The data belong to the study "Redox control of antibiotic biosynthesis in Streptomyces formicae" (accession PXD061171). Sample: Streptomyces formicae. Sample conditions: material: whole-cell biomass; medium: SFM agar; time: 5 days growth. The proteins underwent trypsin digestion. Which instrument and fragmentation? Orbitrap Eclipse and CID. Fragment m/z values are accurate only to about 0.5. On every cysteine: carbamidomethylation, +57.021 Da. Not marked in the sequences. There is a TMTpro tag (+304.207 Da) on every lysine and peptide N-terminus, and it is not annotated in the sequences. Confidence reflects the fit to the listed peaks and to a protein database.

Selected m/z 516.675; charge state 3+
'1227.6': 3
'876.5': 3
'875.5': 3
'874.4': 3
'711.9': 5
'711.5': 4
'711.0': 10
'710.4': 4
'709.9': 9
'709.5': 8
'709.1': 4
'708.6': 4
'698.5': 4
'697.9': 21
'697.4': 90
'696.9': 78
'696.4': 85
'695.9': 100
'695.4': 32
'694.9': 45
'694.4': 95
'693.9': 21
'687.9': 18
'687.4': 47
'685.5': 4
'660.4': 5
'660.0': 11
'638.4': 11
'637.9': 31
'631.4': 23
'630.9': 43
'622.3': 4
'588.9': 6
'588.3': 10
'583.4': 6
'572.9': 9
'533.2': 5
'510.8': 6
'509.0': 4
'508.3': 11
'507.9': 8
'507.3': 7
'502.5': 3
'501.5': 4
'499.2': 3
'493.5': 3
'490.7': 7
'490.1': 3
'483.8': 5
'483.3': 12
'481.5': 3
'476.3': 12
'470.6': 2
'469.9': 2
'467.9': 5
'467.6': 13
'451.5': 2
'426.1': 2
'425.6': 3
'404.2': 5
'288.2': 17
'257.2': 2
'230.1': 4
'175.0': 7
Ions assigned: y1 (175.0), y5 (583.4), y6^2 (508.3), y7^2 (572.9), b1 (404.2), b2 (533.2), b3^2 (483.3), b5^2 (588.3), b6^2 (637.9), b7^2 (687.4), y2-NH3 (257.2)
Likeliest peptide: VEKPLVVR (confidence 0.90)
PTMs: only the fixed ones
Theoretical neutral mass: 1547.0056 Da
Share of listed intensity explained: 14%
Bond coverage: 6 of 7
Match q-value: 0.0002
Neutral mass: 1547.003 Da